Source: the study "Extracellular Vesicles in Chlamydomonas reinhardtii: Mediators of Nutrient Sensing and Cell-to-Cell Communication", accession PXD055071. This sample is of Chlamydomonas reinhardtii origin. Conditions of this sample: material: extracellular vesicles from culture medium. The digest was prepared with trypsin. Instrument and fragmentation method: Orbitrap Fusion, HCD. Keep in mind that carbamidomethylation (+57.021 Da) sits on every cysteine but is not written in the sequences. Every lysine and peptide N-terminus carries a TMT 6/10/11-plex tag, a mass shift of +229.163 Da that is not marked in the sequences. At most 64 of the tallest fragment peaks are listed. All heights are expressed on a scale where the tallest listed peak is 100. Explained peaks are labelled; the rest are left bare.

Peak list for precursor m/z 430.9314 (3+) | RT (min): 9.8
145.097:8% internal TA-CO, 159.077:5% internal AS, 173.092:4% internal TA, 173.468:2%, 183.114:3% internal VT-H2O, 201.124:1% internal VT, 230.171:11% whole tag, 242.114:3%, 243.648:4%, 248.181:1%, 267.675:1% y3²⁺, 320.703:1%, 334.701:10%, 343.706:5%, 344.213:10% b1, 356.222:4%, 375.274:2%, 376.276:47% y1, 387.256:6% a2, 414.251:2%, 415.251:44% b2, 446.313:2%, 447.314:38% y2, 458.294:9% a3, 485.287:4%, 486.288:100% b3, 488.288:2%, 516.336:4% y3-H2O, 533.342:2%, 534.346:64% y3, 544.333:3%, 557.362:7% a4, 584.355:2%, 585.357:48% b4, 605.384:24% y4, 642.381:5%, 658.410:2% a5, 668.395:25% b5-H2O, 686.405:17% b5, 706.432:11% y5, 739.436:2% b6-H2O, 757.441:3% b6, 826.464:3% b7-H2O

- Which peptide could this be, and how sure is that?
  NAAVTASAK 99%